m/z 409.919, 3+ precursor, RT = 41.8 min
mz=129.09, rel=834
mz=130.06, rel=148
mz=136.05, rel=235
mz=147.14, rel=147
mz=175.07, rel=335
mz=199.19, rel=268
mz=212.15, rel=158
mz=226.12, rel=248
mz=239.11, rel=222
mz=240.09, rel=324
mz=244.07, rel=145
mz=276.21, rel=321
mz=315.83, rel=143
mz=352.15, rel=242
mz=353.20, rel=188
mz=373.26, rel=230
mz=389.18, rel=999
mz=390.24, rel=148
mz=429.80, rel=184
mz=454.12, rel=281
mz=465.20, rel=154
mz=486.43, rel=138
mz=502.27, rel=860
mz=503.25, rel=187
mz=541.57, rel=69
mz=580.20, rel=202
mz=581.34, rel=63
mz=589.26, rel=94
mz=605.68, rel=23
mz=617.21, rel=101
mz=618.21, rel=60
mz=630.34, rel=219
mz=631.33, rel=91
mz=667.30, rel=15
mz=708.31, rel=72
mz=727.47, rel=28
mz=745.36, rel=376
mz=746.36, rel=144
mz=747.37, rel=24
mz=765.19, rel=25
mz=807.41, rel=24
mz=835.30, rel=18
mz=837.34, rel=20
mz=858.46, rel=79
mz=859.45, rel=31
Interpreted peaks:
ion	m/z
y1 +R	175.07
y2 +T	276.21
y3 +L	389.18
y4 +L	502.27
y5 +K	630.34
y5^2	315.83
y6 +D	745.36
y6^2	373.26
y7 +I	858.46
y7^2	429.80
y8^2 +L	486.43
b2^2 +QQ	129.09
y6-H2O	727.47
b2-H2O	239.11
b2-NH3	240.09
b3-H2O	352.15
b4-H2O	465.20
b5-H2O	580.20
b6-H2O	708.31
y3 M+1	390.24
y4 M+1	503.25
b5-H2O M+1	581.34
y5 M+1	631.33
y6 M+1	746.36
y7 M+1	859.45
Sequence: QQLIDKLLTR
Conf.: high, 99%
Matched intensity: 74% | Backbone bonds with an ion: 8 of 9

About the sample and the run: Digestion enzyme: trypsin. Mass spectrometer: Orbitrap Fusion. Fragmentation method: HCD. The fragment scans are low resolution (about ±0.5 m/z).